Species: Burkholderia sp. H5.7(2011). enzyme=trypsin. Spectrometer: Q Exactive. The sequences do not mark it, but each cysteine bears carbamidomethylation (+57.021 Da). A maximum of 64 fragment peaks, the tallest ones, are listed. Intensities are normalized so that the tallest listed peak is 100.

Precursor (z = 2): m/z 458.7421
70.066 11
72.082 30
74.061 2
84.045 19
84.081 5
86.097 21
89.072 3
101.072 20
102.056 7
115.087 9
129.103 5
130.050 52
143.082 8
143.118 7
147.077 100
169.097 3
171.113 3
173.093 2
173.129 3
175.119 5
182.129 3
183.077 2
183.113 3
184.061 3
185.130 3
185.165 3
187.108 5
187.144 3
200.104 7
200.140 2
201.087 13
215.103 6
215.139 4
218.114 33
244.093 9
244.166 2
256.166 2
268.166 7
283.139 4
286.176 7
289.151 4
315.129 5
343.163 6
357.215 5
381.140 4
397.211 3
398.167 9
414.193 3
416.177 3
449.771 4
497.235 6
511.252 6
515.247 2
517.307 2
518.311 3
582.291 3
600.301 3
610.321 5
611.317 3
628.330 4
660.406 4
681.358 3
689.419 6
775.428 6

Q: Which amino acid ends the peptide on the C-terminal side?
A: Glutamine (Q).

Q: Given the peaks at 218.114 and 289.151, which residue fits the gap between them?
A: The interval measures 71.037 and matches alanine (A), residue mass 71.037.

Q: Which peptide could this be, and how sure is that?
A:
1) VDQATLAAQ, probability 0.99

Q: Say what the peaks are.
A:
Imm-V	72.082
Imm-T	74.061
Imm-Q-NH3	84.045
Imm-L/I	86.097
Imm-Q	101.072
internal AA-CO	115.087
y1-NH3+	130.050
internal AA	143.082
y1+	147.077
internal AT	173.093
internal LA	185.130
a2+	187.108
internal TL-CO	187.144
y2-H2O+	200.104
y2-NH3+	201.087
b2+	215.103
internal TL	215.139
y2+	218.114
internal DQ	244.093
internal LAA	256.166
internal ATL-H2O	268.166
internal ATL	286.176
y3+	289.151
internal DQA	315.129
b3+	343.163
internal ATLA	357.215
internal DQAT	416.177
b5-H2O+	497.235
b5+	515.247
b6-H2O+	610.321
b6+	628.330
b7-H2O+	681.358